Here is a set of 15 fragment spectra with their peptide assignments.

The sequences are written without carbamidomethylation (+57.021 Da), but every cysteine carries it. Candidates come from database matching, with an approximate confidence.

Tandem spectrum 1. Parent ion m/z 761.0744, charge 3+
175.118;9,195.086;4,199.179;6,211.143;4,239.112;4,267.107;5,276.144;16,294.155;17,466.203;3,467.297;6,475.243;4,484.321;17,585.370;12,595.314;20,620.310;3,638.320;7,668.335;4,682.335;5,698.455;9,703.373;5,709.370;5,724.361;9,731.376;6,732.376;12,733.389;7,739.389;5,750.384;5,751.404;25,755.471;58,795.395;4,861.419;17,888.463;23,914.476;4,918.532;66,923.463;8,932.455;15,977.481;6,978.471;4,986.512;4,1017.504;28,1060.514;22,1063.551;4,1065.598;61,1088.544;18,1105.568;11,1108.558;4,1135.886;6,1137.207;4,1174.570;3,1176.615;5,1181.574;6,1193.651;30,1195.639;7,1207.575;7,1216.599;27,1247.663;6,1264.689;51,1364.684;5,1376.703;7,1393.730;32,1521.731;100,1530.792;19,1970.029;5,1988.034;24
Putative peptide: GVHGSSLLHEAQFYGLTPLVR
Probability correct: 0.99
Monoisotopic mass: 2280.2015 Da; Cleavages seen: 13 of 20
Fragment ions: y1 +R 175.118, y4 +PLV 484.321, y5 +T 585.370, y6 +L 698.455, y7 +G 755.471, y8 +Y 918.532, y9 +F 1065.598, y10 +Q 1193.651, y11 +A 1264.689, y12 +E 1393.730, y13 +H 1530.792, y18 1988.034, b3 +GVH 294.155, b7 638.320, b8 +L 751.404, b9 +H 888.463, b10 +E 1017.504, b11 +A 1088.544, b12 +Q 1216.599, b13 2+ +F 682.335, y4-NH3 467.297, y11-NH3 1247.663, y12-NH3 1376.703, y18-H2O 1970.029, b3-H2O 276.144, b7-H2O 620.310, b8-H2O 733.389, int. HG 195.086, int. PL 211.143, int. HE-CO 239.112, int. HE 267.107, int. HEAQ 466.203

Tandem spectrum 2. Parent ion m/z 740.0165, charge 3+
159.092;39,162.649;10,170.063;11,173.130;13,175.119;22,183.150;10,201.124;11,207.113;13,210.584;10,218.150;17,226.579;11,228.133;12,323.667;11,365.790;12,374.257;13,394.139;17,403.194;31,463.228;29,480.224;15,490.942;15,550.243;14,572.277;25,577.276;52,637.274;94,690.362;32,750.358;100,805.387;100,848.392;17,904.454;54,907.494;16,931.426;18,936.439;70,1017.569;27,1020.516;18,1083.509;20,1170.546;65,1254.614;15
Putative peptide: KRGDDFETVSFWLSNTCR
Probability correct: 0.99
Monoisotopic mass: 2217.0273 Da; Cleavages seen: 9 of 17
Fragment ions: y1 +R 175.119, y4 +NTC 550.243, y5 +S 637.274, y6 +L 750.358, y7 +W 936.439, y8 +F 1083.509, y9 +S 1170.546, b5 572.277, b7 +FE 848.392, b8-H2O 931.426, int. TV-CO 173.130, int. TV 201.124, imm W 159.092

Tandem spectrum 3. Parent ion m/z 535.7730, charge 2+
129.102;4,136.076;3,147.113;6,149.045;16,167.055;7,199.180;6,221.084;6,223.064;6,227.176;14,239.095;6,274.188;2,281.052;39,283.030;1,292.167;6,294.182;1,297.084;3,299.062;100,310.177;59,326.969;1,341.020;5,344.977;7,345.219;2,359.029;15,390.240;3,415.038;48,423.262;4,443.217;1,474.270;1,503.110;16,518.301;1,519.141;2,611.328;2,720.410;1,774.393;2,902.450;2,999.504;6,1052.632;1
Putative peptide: APQYHEIGR
Probability correct: 0.90
Monoisotopic mass: 1069.5305 Da; Cleavages seen: 5 of 8
Fragment ions: y4 474.270, y5 +H 611.328, y6 +Y 774.393, y7 +Q 902.450, y8 +P 999.504, y7-NH3 2+ 443.217, imm Y 136.076

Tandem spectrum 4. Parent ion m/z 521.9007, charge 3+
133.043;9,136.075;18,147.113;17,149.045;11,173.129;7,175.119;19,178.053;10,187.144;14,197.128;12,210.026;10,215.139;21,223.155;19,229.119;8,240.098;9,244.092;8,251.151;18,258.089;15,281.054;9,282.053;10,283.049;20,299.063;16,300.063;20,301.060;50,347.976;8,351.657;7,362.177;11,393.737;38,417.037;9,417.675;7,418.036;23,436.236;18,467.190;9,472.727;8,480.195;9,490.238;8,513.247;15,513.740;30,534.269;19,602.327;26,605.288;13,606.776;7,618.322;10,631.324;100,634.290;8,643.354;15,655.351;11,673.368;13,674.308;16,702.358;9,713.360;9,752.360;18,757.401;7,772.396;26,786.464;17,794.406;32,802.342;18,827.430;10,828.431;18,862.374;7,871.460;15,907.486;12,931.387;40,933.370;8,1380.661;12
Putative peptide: CKHEFCAPCINK
Probability correct: 0.90
Monoisotopic mass: 1562.6792 Da; Cleavages seen: 5 of 11
Fragment ions: y1 +K 147.113, y4 +CIN 534.269, y5 +P 631.324, y6 +A 702.358, b5 2+ 351.657, b7 +CA 933.370, b7 2+ 467.190, a1 133.043

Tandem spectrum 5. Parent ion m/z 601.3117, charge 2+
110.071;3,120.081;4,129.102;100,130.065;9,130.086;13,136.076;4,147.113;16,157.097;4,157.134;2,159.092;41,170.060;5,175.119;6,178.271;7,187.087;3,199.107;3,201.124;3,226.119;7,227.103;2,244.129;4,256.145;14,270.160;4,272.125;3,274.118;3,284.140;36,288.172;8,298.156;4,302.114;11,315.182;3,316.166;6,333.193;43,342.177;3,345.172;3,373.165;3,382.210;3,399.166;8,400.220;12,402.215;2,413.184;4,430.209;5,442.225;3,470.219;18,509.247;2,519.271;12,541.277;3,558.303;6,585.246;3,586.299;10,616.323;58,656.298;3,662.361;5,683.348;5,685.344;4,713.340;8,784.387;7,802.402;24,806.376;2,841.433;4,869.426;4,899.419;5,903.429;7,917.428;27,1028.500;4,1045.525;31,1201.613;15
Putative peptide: GVKDWPWWK
Probability correct: 0.99
Monoisotopic mass: 1200.6080 Da; Cleavages seen: 7 of 8
Fragment ions: y1 +K 147.113, y2 +W 333.193, y3 +W 519.271, y4 +P 616.323, y5 +W 802.402, y6 +D 917.428, y7 +K 1045.525, b2 +GV 157.097, b4 +KD 400.220, b5 +W 586.299, b6 +P 683.348, b6 2+ 342.177, b7 +W 869.426, y1-NH3 130.086, y2-H2O 315.182, y2-NH3 316.166, y6-H2O 899.419, y7-NH3 1028.500, b4-H2O 382.210, a2 129.102, a5 558.303, a7 841.433, parent 1201.613, int. KD 244.129, int. WP-CO 256.145, int. DW-CO 274.118, int. WP 284.140, int. DW 302.114, int. WW-CO 345.172, int. WW 373.165, int. DWP 399.166, int. KDW 430.209, int. WPW 470.219, int. DWPW 585.246, int. WPWW 656.298, imm W 159.092

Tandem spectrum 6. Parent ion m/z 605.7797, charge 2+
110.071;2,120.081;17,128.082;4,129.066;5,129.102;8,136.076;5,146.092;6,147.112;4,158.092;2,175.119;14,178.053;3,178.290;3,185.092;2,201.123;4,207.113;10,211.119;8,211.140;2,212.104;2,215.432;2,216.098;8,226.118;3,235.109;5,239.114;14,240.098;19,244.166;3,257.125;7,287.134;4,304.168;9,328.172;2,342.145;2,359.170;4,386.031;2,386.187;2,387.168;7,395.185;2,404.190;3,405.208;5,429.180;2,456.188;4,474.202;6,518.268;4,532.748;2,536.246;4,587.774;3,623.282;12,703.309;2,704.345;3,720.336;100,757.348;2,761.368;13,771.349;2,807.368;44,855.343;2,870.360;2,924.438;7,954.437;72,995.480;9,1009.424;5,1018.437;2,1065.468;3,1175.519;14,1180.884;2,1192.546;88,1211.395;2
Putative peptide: QQFSPSMTER
Probability correct: 0.99
Monoisotopic mass: 1209.5448 Da; Cleavages seen: 7 of 9
Fragment ions: y1 +R 175.119, y3 +TE 405.208, y4 +M 536.246, y5 +S 623.282, y6 +P 720.336, y7 +S 807.368, y8 +F 954.437, b2 +QQ 257.125, b3 +F 404.190, y1-NH3 158.092, y2-NH3 287.134, y6-NH3 703.309, y7-H2O 2+ 395.185, y9-NH3 1065.468, y9-H2O 2+ 532.748, b2-H2O 239.114, b2-NH3 240.098, b3-H2O 386.187, b3-NH3 387.168, b4-NH3 474.202, b9-H2O 1018.437, int. SP 185.092, int. FS-CO 207.113, int. FS 235.109, imm F 120.081

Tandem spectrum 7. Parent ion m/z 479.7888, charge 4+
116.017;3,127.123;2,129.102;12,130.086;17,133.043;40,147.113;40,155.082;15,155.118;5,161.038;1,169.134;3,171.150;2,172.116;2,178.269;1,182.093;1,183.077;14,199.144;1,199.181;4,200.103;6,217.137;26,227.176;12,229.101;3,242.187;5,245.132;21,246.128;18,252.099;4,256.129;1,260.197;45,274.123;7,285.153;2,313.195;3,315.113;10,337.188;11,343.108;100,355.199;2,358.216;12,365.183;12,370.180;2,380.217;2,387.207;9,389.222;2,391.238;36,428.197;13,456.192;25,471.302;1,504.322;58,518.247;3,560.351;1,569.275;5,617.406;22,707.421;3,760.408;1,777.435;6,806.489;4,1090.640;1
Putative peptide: VVSSVLQLGNIVFKKER
Probability correct: 0.90
Monoisotopic mass: 1915.1255 Da; Cleavages seen: 5 of 16
Fragment ions: y4 560.351, y5 +F 707.421, y6 +V 806.489, y9 +GNI 1090.640, b2 +VV 199.144, b4-H2O 355.199, a2 171.150

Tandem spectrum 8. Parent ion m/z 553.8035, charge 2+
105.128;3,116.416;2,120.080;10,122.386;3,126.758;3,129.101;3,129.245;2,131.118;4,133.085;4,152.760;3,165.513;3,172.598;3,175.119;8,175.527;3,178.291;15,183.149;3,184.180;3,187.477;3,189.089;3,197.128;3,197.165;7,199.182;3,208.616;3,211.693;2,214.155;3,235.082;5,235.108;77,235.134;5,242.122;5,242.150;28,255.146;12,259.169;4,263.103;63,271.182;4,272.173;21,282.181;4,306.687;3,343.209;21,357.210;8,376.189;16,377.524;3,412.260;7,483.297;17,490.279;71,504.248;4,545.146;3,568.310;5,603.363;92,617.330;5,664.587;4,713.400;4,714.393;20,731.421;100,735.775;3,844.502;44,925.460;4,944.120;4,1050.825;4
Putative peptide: DFLQLFAPR
Probability correct: 0.99
Monoisotopic mass: 1105.5920 Da; Cleavages seen: 7 of 8
Fragment ions: y1 +R 175.119, y2 +P 272.173, y3 +A 343.209, y4 +F 490.279, y5 +L 603.363, y6 +Q 731.421, y7 +L 844.502, b2 +DF 263.103, b3 +L 376.189, b4 +Q 504.248, b5 +L 617.330, y2-NH3 255.146, y6-NH3 714.393, a2 235.108, int. LQ-CO 214.155, int. LQ 242.150, imm F 120.080

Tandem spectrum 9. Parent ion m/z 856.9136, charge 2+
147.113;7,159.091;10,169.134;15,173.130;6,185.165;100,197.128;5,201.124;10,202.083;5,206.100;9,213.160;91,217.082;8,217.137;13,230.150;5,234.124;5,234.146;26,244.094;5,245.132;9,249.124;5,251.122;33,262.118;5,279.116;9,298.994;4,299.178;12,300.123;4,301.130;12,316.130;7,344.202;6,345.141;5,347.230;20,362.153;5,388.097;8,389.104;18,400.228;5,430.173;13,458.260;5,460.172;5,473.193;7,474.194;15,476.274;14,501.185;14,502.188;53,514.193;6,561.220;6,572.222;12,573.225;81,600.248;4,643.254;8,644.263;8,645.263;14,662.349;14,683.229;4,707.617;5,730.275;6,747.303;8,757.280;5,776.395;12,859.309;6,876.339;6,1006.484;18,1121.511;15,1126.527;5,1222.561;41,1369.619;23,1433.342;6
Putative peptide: VLMFTDTENWEISK
Probability correct: 0.99
Monoisotopic mass: 1711.8127 Da; Cleavages seen: 11 of 13
Fragment ions: y1 +K 147.113, y2 +S 234.146, y3 +I 347.230, y4 +E 476.274, y5 +W 662.349, y6 +N 776.395, y8 +TE 1006.484, y9 +D 1121.511, y10 +T 1222.561, y11 +F 1369.619, b2 +VL 213.160, b3 +M 344.202, y4-H2O 458.260, a2 185.165, int. IS-CO 173.130, int. IS 201.124, int. TD 217.082, int. LM-CO 217.137, int. EN 244.094, int. LM 245.132, int. FT 249.124, int. MF-CO 251.122, int. MF 279.116, int. NW 301.130, int. WE 316.130, int. TEN 345.141, int. ENW 430.173, imm W 159.091

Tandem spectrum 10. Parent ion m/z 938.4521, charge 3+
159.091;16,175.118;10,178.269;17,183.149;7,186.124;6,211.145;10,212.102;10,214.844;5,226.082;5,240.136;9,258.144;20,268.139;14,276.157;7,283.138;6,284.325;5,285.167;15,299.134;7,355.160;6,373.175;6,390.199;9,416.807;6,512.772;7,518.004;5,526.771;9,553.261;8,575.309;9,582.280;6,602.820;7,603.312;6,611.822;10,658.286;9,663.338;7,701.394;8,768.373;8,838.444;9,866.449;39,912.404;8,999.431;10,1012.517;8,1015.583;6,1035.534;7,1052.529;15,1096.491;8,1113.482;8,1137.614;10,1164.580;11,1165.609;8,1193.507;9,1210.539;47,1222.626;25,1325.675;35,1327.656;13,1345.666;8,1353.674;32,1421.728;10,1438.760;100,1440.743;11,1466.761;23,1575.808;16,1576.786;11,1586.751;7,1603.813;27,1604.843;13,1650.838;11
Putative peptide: QRPGQGLEWIGMIHPNSGSTNYNEK
Probability correct: 0.98
Monoisotopic mass: 2812.3351 Da; Cleavages seen: 14 of 24
Fragment ions: y2 +EK 276.157, y3 +N 390.199, y4 +Y 553.261, y8 912.404, y9 +S 999.431, y10 +N 1113.482, y11 +P 1210.539, b2 +QR 285.167, b8 866.449, b9 +W 1052.529, b9 2+ 526.771, b10 +I 1165.609, b11 +G 1222.626, b11 2+ 611.822, b12 +M 1353.674, b13 +I 1466.761, b14 +H 1603.813, y2-H2O 258.144, y3-NH3 373.175, y11-NH3 1193.507, b2-NH3 268.139, b11-H2O 2+ 602.820, b11-NH3 2+ 603.312, a10 1137.614, a12 1325.675, a13 1438.760, int. PN 212.102, int. PGQ 283.138, int. PNS 299.134, imm W 159.091

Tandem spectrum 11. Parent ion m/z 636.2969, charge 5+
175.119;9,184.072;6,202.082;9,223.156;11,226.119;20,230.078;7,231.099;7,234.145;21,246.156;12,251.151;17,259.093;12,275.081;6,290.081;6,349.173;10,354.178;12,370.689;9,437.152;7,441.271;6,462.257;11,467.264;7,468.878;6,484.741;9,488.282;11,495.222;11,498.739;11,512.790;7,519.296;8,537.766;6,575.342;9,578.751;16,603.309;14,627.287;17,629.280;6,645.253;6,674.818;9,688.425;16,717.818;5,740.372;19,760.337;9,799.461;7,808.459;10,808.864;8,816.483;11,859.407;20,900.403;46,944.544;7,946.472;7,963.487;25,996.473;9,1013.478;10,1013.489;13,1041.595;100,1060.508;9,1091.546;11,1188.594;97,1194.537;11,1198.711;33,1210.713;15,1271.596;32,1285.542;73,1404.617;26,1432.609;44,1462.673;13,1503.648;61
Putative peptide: HLEDHQVHCEFALVNCPQCQRPFQK
Probability correct: 0.99
Monoisotopic mass: 3176.4491 Da; Cleavages seen: 16 of 24
Fragment ions: y4 519.296, y7 +CQR 963.487, y8 +Q 1091.546, y9 +P 1188.594, y10 2+ +C 674.818, y11 +N 1462.673, b2 +HL 251.151, b4 +ED 495.222, b6 +HQ 760.337, b7 +V 859.407, b8 +H 996.473, b8 2+ 498.739, b9 2+ +C 578.751, b10 +E 1285.542, b11 +F 1432.609, b12 +A 1503.648, b13 2+ +L 808.864, y8-NH3 2+ 537.766, a2 223.156, a11 1404.617, int. PQ 226.119, int. NC 275.081, int. CE 290.081, int. CEF 437.152

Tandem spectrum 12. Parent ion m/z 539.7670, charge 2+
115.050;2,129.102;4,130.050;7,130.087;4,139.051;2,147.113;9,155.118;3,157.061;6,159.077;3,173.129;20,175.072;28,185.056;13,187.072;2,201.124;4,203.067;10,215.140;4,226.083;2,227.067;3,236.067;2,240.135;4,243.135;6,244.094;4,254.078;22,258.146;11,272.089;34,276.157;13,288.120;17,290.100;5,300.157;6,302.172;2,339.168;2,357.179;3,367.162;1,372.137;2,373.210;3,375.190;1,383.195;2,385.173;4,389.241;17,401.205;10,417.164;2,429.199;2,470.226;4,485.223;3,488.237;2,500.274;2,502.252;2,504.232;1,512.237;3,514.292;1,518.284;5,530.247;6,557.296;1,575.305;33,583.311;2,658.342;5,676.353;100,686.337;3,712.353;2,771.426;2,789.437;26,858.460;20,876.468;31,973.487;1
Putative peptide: DSSITGELEK
Probability correct: 0.99
Monoisotopic mass: 1077.5190 Da; Cleavages seen: 8 of 9
Fragment ions: y1 +K 147.113, y2 +E 276.157, y3 +L 389.241, y4 +E 518.284, y5 +G 575.305, y6 +T 676.353, y7 +I 789.437, y8 +S 876.468, b2 +DS 203.067, b3 +S 290.100, b5 +IT 504.232, y1-H2O 129.102, y1-NH3 130.087, y2-H2O 258.146, y4-H2O 500.274, y5-H2O 557.296, y6-H2O 658.342, y7-H2O 771.426, y8-H2O 858.460, b2-H2O 185.056, b3-H2O 272.089, b4-H2O 385.173, a2 175.072, int. TG 159.077, int. SI-CO 173.129, int. GE 187.072, int. SI 201.124, int. IT 215.140, int. EL 243.135, int. TGE 288.120, int. GEL 300.157, int. SIT 302.172, int. ITGE 401.205, int. GELE 429.199

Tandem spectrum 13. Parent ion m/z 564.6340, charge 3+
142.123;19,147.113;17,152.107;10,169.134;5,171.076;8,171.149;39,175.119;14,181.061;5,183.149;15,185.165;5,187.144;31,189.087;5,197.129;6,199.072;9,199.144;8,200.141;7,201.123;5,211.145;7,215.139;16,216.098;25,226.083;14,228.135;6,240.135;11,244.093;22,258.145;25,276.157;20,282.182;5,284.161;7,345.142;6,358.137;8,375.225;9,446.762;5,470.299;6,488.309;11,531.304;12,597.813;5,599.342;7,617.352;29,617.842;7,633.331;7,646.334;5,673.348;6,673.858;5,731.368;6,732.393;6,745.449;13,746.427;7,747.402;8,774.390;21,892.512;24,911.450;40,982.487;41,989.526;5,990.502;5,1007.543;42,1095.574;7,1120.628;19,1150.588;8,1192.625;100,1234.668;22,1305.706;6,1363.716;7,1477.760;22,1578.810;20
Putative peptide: LTNENLDFKELVEK
Probability correct: 0.99
Monoisotopic mass: 1690.8778 Da; Cleavages seen: 13 of 13
Fragment ions: y1 +K 147.113, y2 +E 276.157, y3 +V 375.225, y4 +L 488.309, y5 +E 617.352, y6 +K 745.449, y7 +F 892.512, y7 2+ 446.762, y8 +D 1007.543, y9 +L 1120.628, y10 +N 1234.668, y10 2+ 617.842, y11 +E 1363.716, y12 +N 1477.760, y13 +T 1578.810, b2 +LT 215.139, y2-H2O 258.145, y4-H2O 470.299, y5-H2O 599.342, y8-H2O 989.526, y11-H2O 2+ 673.348, b2-H2O 197.129, a2 187.144, int. NL-CO 200.141, int. TN 216.098, int. NE-H2O 226.083, int. NL 228.135, int. NE 244.093, int. TNE 345.142, int. NEN 358.137

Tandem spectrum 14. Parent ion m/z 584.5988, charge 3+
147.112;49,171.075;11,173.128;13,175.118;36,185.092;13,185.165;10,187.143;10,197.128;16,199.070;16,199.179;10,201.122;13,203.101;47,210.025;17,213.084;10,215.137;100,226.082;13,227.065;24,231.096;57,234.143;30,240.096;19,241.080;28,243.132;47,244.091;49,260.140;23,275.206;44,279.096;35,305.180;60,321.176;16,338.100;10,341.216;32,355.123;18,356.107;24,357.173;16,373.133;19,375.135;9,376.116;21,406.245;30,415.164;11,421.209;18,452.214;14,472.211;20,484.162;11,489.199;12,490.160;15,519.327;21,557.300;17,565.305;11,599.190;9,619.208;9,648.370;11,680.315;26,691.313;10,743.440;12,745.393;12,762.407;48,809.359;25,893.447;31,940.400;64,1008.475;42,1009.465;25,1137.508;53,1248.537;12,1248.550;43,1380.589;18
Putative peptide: LEEDQEDMNELMKK
Probability correct: 0.99
Monoisotopic mass: 1750.7754 Da; Cleavages seen: 11 of 13
Fragment ions: y1 +K 147.112, y2 +K 275.206, y3 +M 406.245, y4 +L 519.327, y5 +E 648.370, y6 +N 762.407, y7 +M 893.447, y8 +D 1008.475, y9 +E 1137.508, y11 +DQ 1380.589, b2 +LE 243.132, y6-NH3 745.393, y10-NH3 1248.550, a2 215.137, int. EDQ-H2O 355.123, int. NEL 357.173, int. EDQ 373.133, int. EDM 376.116

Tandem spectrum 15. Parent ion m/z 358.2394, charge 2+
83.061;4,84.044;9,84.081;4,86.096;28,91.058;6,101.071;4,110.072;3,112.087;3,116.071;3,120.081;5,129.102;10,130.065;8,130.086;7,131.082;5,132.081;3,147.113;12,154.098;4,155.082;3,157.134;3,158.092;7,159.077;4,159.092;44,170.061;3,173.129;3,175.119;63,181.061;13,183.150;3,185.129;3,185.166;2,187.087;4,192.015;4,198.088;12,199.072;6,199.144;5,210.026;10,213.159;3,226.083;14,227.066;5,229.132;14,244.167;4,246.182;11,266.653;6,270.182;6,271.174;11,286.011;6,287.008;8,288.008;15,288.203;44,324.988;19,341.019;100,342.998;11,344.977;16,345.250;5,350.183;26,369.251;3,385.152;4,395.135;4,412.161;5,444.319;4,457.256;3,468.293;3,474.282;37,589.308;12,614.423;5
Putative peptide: TGLVVVK
Probability correct: 0.90
Monoisotopic mass: 714.4640 Da; Cleavages seen: 6 of 6
Fragment ions: y1 +K 147.113, y2 +V 246.182, y3 +V 345.250, y4 +V 444.319, y6 +GL 614.423, b2 +TG 159.077, y1-H2O 129.102, y1-NH3 130.086, a2 131.082, a3 244.167, imm K-NH3 84.081, imm L/I 86.096

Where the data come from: The study's record names Homo sapiens and Mus musculus. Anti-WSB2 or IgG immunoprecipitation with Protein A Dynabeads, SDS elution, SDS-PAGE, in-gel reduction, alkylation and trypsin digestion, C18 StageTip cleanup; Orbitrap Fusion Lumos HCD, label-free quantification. Digestion protease: trypsin. Measured on Orbitrap Fusion Lumos. Processing: isotope clusters collapsed and converted to charge 1; other peaks left as measured.